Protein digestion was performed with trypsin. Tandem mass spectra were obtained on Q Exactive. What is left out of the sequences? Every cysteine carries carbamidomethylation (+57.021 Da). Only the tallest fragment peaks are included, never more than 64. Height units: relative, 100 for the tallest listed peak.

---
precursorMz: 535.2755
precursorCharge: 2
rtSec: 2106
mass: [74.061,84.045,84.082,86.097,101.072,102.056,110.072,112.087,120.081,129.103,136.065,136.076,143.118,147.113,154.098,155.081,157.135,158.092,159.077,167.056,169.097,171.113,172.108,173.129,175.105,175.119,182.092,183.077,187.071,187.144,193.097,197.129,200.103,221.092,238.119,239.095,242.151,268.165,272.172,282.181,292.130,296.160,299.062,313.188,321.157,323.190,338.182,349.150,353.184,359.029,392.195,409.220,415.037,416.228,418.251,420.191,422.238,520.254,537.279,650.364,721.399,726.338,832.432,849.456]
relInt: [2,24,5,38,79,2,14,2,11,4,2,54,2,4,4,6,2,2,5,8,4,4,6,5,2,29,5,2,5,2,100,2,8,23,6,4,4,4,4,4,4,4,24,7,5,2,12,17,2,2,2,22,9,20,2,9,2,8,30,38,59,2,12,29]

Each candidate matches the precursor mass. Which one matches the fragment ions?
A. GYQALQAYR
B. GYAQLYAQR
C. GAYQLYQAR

A (GYQALQAYR). b and y ions that find a matching peak: 10 for A, 7 for B and 5 for C.

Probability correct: 99%
Labelled peaks: imm. Q-NH3 at 84.05, imm. L/I at 86.10, imm. Q at 101.07, imm. R-NH3 at 112.09, imm. Y at 136.08, y1-NH3 at 158.09, internal QA-CO at 172.11, y1 at 175.12, a2 at 193.10, internal QA at 200.10, b2 at 221.09, internal LQ at 242.15, internal YQ at 292.13, internal QAL at 313.19, a3 at 321.16, y2 at 338.18, b3 at 349.15, y3-NH3 at 392.20, y3 at 409.22, b4 at 420.19, y4-NH3 at 520.25, y4 at 537.28, y5 at 650.36, y6 at 721.40, y7-NH3 at 832.43, y7 at 849.46